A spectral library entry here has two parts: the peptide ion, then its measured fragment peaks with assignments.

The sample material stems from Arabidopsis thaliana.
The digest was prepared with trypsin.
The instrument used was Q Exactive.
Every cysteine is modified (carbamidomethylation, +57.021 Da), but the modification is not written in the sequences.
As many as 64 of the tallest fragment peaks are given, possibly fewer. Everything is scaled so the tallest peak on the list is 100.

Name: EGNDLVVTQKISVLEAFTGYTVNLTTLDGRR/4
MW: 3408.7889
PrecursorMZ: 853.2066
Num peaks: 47
283.100 7 b3-H2O
388.245 9 y3
398.141 18
416.140 4 b4
457.282 3
471.303 4
483.217 7
511.217 10 b5-H2O
529.216 4 b5
554.337 3
570.360 4
610.282 9 b6-H2O
623.349 5 y11^2
628.292 5 b6
640.250 3
657.402 4
700.368 3 y6-NH3
709.363 5 b7-H2O
733.389 40 y13^2
755.404 3
783.916 37 y14^2
801.426 6 y7-NH3
818.942 4
831.635 4
849.443 5
857.456 49 y15^2
864.437 5
878.432 13
892.969 57 y16^2
895.494 5
920.503 5
922.478 5 b17^2
928.179 36 y25^3
948.480 6 y17-H2O^2
957.493 77 y17^2
961.194 19 y26^3
969.476 5
999.557 5
1014.032 65 y18^2
1025.533 15
1036.657 8
1063.567 29 y19^2
1107.084 100 y20^2
1163.629 61 y21^2
1227.675 15 y22^2
1248.097 7
1714.881 9
Estimated confidence: near certain, 99%

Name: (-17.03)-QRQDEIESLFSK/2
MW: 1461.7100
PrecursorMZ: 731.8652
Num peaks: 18
599.315 27
640.268 16 b5
651.349 24
684.408 16
700.891 66
715.434 19
722.371 45
745.893 16
753.364 16 b6
873.470 34
882.412 31 b7
959.515 34
969.426 55 b8
1016.538 61
1054.511 51
1082.512 100 b9
1087.582 81
1229.587 81 b10
Estimated confidence: near certain, 99%